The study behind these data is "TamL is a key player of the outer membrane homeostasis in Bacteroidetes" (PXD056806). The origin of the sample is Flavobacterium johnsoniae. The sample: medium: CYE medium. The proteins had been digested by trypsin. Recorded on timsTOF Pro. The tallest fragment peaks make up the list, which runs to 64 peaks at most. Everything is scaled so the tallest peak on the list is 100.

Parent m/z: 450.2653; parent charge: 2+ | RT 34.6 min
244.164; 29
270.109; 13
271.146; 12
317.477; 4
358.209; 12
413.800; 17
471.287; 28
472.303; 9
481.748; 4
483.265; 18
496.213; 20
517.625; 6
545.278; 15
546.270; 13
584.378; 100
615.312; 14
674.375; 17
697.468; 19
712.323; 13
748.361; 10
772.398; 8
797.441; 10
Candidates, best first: {"SDIILNPK": "almost certain"}
Modifications: none
Calculated monoisotopic mass: 898.5124 Da
Precursor mass error: +4.1 ppm
Precursor neutral mass: 898.516 Da
Order not fixed by the main ion series: S1-D2, P7-K8
Identified fragments:
y5: 584.378
y2: 244.164
y4: 471.287
y6: 697.468
y3: 358.209